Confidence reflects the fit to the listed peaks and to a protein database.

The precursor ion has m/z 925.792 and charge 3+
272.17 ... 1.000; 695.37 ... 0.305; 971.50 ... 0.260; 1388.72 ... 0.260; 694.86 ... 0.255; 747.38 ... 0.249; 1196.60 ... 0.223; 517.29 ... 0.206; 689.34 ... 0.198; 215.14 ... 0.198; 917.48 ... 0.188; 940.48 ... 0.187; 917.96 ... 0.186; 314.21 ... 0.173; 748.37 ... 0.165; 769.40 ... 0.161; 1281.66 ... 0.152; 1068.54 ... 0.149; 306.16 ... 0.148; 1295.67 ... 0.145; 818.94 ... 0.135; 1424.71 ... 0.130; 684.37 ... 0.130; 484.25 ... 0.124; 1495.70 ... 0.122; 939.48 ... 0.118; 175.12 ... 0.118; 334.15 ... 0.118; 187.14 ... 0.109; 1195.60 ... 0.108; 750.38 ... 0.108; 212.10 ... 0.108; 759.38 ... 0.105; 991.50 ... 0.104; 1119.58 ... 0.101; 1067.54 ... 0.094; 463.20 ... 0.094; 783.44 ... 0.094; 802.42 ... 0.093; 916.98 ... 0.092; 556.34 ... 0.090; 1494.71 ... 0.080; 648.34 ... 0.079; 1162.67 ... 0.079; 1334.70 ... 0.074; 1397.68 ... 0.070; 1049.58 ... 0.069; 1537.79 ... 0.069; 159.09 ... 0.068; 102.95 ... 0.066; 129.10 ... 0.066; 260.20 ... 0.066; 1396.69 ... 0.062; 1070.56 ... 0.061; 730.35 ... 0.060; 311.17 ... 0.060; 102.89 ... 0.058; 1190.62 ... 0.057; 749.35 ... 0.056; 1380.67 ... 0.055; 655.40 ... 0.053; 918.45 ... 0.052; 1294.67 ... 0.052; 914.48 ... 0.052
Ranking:
1. KAQAANYPFC(+71.04)TIDPNVGMVTVPDPR (prob. 0.70)
Ions assigned: 175.12 (y1+) | 272.17 (y2+) | 311.17 (b3-NH3+) | 484.25 (y4+) | 684.37 (y6+) | 730.35 (b7-NH3+) | 747.38 (b7+) | 783.44 (y7+) | 914.48 (y8+) | 971.50 (y9+) | 991.50 (b9+) | 1281.66 (y12+) | 1396.69 (y13+) | 1397.68 (y13+ iso1) | 1494.71 (b13+)

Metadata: organism=Akkermansia muciniphila ATCC BAA-835. Sample details: strain: MucT (ATCC BAA-835); material: cells; medium: basal medium; treatment: vehicle control; time: 12 h. Protein digestion was performed with trypsin. Instrument and fragmentation method: Orbitrap Exploris 480, HCD.